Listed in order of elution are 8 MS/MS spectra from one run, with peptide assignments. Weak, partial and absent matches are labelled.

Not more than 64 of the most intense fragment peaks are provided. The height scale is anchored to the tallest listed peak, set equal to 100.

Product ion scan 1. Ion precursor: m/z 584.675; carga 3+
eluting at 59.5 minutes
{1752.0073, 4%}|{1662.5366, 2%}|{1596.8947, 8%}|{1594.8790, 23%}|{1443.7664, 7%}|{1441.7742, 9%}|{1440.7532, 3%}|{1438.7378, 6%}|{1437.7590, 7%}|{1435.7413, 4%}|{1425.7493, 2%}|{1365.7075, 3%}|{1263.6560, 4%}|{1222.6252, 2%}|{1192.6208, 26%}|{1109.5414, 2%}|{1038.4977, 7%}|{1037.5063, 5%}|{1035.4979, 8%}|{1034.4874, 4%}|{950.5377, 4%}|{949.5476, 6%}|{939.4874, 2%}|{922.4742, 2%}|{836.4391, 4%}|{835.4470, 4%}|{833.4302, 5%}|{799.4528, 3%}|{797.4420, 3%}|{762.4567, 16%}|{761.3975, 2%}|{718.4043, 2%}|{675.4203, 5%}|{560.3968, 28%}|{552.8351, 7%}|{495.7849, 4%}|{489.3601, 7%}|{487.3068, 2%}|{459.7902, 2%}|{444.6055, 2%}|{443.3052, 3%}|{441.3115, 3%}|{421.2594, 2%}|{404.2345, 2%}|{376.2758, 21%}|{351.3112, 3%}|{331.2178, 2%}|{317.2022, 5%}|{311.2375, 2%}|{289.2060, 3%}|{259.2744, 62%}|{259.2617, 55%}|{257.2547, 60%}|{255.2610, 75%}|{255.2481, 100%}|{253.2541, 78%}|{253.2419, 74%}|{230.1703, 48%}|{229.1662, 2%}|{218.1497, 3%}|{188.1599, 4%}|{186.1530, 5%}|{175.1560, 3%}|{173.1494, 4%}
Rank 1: [TMT6plex]-SSK[TMT6plex]NDSN[Deamidated]AIK[TMT6plex], 90%
Identified fragments:
intact tag: 230.1703
a1: 289.2060
b1: 317.2022
y1: 376.2758
b2: 404.2345
y2: 489.3601
b5(2+): 495.7849
y3: 560.3968
y4: 675.4203
y9(2+): 718.4043
y5: 762.4567
b7: 1192.6208
b8: 1263.6560
parent: 1752.0073

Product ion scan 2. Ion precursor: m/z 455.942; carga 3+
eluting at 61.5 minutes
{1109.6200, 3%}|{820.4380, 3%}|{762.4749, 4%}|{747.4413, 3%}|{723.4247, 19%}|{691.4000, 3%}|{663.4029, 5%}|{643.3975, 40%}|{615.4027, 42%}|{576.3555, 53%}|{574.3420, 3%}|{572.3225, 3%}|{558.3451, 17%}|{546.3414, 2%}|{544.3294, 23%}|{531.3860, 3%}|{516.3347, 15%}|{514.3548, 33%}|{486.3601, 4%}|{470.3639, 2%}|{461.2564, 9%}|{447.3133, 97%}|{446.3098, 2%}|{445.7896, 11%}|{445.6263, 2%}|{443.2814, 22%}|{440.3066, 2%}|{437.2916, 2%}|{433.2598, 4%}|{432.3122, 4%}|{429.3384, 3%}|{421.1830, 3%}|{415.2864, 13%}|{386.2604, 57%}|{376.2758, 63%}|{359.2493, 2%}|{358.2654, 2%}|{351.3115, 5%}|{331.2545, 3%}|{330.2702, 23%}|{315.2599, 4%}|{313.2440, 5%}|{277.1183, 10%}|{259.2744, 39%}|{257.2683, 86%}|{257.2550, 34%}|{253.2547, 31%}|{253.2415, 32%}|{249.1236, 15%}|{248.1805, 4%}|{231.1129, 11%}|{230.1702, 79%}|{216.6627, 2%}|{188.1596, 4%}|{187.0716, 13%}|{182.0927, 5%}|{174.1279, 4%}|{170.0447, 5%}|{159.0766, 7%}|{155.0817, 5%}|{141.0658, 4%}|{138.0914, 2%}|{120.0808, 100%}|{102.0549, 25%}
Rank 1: VK[TMT6plex]GEFEAK[TMT6plex], 99%
Identified fragments:
imm. E: 102.0549
imm. F: 120.0808
intact tag: 230.1702
y1-18: 358.2654
y1-17: 359.2493
y1: 376.2758
a2: 429.3384
b2-17: 440.3066
y2: 447.3133
a3: 486.3601
b3: 514.3548
int(K[TMT6plex]GE): 544.3294
y3-18: 558.3451
y3: 576.3555
a4: 615.4027
b4: 643.3975
int(K[TMT6plex]GEF): 691.4000
y4: 723.4247

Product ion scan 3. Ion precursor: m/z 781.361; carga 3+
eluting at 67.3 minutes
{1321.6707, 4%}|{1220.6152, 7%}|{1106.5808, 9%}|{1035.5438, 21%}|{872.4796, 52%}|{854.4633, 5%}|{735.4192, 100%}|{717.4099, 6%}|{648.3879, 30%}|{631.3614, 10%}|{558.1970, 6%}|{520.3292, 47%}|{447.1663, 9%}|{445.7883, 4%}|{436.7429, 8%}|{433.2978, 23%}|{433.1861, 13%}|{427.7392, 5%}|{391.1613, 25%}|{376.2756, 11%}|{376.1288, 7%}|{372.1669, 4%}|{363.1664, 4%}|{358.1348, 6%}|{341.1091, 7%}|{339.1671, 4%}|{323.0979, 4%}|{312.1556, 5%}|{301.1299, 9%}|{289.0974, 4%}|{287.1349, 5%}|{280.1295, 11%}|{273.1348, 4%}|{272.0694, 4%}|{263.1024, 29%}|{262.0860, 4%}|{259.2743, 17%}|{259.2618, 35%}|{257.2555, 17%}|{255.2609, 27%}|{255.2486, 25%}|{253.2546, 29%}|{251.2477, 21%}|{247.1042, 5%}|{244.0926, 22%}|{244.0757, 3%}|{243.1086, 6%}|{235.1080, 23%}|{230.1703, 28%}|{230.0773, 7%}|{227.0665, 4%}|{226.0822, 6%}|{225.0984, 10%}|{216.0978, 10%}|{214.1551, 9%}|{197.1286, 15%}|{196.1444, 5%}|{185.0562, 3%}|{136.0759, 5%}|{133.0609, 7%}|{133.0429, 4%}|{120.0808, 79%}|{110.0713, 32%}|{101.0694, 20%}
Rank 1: FDQIDNQC[Carbamidomethyl]TNAYHSQSGK[TMT6plex], 99%
Identified fragments:
imm. Q: 101.0694
imm. H: 110.0713
imm. F: 120.0808
imm. C(cam): 133.0429
imm. Y: 136.0759
int(TN): 216.0978
int(HS): 225.0984
int(DN): 230.0773
intact tag: 230.1703
a2: 235.1080
int(NQ): 243.1086
int(C[Carbamidomethyl]T-18): 244.0757
int(DQ): 244.0926
int(C[Carbamidomethyl]T): 262.0860
b2: 263.1024
int(YH-28): 273.1348
int(TNA): 287.1349
int(QC[Carbamidomethyl]): 289.0974
int(YH): 301.1299
int(DNQ): 358.1348
a3: 363.1664
int(AYH): 372.1669
int(C[Carbamidomethyl]TN): 376.1288
y1: 376.2756
b3: 391.1613
y6-18(2+): 427.7392
y2: 433.2978
y6(2+): 436.7429
int(C[Carbamidomethyl]TNA): 447.1663
y3: 520.3292
y4-17: 631.3614
y4: 648.3879
y5-18: 717.4099
y5: 735.4192
y6-18: 854.4633
y6: 872.4796
y7: 1035.5438
y8: 1106.5808
y9: 1220.6152
y10: 1321.6707

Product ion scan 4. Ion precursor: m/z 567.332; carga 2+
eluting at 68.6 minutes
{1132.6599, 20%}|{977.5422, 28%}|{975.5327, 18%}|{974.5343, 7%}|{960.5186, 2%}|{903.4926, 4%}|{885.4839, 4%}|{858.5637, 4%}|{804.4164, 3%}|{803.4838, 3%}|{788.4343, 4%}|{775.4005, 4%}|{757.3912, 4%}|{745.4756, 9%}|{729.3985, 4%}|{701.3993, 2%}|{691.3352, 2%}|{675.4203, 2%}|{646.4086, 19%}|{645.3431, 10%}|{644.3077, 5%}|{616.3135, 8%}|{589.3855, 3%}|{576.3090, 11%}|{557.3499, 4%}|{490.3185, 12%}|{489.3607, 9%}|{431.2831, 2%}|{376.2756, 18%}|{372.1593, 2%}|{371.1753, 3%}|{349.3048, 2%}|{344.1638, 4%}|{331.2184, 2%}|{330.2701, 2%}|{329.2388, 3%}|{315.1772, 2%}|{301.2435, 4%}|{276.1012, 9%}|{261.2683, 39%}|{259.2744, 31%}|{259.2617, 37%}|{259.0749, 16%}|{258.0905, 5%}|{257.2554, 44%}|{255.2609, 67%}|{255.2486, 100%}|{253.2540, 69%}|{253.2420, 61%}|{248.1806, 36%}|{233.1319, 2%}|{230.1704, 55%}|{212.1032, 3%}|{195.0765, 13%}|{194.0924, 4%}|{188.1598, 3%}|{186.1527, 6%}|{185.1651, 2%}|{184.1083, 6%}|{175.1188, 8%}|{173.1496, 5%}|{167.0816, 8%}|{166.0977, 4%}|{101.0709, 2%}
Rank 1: [TMT6plex]-VIDSGSAVR as its M+1 isotope, 75%; or another sequence or form, 25%
Identified fragments:
y1: 175.1188
intact tag: 230.1704
a1: 301.2435
b1: 329.2388
b3: 557.3499
y6: 576.3090
y7: 691.3352
b5: 701.3993
b6: 788.4343
y8: 804.4164

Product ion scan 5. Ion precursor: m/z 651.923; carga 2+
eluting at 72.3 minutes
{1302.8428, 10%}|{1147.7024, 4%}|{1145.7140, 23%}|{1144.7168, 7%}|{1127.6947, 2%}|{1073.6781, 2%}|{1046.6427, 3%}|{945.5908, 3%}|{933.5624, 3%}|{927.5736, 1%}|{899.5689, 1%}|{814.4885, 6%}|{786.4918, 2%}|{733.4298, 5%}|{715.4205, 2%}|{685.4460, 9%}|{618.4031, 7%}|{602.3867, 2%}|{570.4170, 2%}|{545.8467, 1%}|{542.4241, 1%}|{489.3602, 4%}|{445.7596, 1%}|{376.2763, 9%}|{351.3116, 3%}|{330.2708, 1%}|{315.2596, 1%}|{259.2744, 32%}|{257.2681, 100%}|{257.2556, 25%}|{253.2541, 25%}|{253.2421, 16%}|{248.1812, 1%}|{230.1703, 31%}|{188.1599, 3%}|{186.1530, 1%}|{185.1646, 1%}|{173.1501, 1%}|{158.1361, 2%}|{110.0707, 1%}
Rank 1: VLK[TMT6plex]DELK[TMT6plex], 90%
Identified fragments:
a2: 185.1646
intact tag: 230.1703
y1: 376.2763
y2: 489.3602
a3: 542.4241
y5(2+): 545.8467
b3: 570.4170
y6(2+): 602.3867
y3: 618.4031
b4: 685.4460
y4-18: 715.4205
y4: 733.4298
a5: 786.4918
b5: 814.4885
b6: 927.5736
parent: 1302.8428

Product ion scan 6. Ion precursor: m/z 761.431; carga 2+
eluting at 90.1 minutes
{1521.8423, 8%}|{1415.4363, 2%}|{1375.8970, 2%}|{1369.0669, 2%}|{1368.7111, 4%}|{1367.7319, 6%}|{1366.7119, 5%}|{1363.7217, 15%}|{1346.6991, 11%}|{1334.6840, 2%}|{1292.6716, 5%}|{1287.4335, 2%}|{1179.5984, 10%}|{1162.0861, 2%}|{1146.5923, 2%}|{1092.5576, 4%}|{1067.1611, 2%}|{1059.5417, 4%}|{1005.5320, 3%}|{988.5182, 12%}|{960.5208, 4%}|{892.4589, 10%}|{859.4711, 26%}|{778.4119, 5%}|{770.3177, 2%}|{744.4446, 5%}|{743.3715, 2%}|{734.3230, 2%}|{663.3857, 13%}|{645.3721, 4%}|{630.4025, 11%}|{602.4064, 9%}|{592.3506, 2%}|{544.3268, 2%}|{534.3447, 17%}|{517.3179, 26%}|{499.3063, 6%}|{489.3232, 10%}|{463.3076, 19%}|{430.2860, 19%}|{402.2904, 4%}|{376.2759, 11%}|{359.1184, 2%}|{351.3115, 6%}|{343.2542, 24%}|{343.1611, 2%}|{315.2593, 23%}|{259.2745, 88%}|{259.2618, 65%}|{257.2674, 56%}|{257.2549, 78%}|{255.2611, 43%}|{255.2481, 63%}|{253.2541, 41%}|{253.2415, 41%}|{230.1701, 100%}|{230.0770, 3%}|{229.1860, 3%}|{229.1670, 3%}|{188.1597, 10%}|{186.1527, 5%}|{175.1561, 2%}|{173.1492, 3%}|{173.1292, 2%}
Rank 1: [TMT6plex]-LSSINDEASK[TMT6plex], 75%; or another sequence or form, 25%
Identified fragments:
intact tag: 230.1701
a1: 315.2593
int(IND): 343.1611
b1: 343.2542
int(NDE): 359.1184
y1: 376.2759
a2: 402.2904
b2: 430.2860
y2: 463.3076
a3: 489.3232
b3-18: 499.3063
b3: 517.3179
y3: 534.3447
a4: 602.4064
b4: 630.4025
y4-18: 645.3721
y4: 663.3857
b5: 744.4446
y5: 778.4119
b6: 859.4711
y6: 892.4589
a7: 960.5208
b7: 988.5182
y7: 1005.5320
b8: 1059.5417
b9: 1146.5923
y9: 1179.5984
parent: 1521.8423

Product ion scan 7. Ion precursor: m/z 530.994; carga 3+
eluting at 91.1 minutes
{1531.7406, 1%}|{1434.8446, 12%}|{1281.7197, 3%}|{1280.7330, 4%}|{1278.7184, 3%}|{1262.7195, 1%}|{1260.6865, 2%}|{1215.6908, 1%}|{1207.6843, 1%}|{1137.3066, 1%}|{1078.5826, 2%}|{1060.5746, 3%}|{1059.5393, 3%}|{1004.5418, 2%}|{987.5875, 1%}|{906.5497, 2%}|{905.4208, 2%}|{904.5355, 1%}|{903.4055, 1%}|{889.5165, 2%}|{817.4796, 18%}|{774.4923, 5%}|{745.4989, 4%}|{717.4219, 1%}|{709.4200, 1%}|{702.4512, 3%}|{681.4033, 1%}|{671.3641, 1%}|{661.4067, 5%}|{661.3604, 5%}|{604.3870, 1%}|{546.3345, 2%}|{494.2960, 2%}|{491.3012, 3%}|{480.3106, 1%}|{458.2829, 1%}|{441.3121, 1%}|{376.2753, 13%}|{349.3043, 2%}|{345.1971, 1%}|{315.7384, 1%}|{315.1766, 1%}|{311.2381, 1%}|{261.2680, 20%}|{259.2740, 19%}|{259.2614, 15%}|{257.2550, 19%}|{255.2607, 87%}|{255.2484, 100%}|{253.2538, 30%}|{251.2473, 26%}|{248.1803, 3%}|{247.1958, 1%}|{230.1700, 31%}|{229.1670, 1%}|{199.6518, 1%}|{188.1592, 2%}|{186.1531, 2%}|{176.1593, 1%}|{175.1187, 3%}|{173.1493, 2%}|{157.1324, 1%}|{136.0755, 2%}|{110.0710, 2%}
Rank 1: [TMT6plex]-K[TMT6plex]N[Deamidated]DLGLDK[TMT6plex], 90%
Identified fragments:
intact tag: 230.1700
y1: 376.2753
y2: 491.3012
b5(2+): 494.2960
y3: 604.3870
y4: 661.4067
b2: 702.4512
y5: 774.4923
b3: 817.4796
y6: 889.5165
b5: 987.5875
y7: 1004.5418
b7: 1215.6908

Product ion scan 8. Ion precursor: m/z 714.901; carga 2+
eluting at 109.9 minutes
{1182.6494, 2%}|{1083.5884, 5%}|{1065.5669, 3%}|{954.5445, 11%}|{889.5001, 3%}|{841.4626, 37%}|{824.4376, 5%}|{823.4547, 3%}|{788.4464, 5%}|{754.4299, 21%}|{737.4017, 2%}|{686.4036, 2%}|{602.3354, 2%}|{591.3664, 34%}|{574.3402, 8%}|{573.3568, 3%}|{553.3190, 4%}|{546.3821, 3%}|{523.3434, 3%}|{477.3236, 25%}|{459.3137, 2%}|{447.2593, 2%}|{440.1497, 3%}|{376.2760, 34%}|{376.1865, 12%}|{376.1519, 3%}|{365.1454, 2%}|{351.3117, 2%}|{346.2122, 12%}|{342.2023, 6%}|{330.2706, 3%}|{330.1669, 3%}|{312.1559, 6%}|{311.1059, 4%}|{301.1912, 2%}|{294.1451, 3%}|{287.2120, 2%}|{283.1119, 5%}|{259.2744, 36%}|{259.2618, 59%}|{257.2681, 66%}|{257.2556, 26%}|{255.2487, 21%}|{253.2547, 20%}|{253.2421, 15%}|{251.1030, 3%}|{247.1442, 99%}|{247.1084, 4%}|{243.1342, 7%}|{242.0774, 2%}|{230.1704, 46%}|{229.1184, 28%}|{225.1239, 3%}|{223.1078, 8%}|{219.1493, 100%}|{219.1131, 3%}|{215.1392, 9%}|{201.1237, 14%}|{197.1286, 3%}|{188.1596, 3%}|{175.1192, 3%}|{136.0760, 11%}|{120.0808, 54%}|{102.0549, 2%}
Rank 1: VFVELSYNTK[TMT6plex], 99%
Identified fragments:
imm. E: 102.0549
imm. F: 120.0808
imm. Y: 136.0760
int(LS): 201.1237
int(EL-28): 215.1392
a2: 219.1493
int(SY-28): 223.1078
int(EL-18): 225.1239
int(VE): 229.1184
intact tag: 230.1704
int(EL): 243.1342
b2: 247.1442
int(SY): 251.1030
int(ELS-18): 312.1559
int(ELS): 330.1669
int(VEL): 342.2023
b3: 346.2122
int(SYN): 365.1454
int(FVE): 376.1865
y1: 376.2760
y2-18: 459.3137
y2: 477.3236
y3-18: 573.3568
y3-17: 574.3402
y3: 591.3664
y4-17: 737.4017
y4: 754.4299
y5-18: 823.4547
y5-17: 824.4376
y5: 841.4626
y6: 954.5445
y7: 1083.5884
y8: 1182.6494

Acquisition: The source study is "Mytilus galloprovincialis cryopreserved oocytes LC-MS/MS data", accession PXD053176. The material is from Mytilus galloprovincialis. Sample conditions: material: oocytes; multiplexed conditions: seawater control, DMSO 1.5 M, ethylene glycol 1.5 M, each cryoprotectant with flash freezing or monitored slow freezing; fraction: 4. The proteins had been digested by trypsin. MS/MS acquired on LTQ Orbitrap Elite.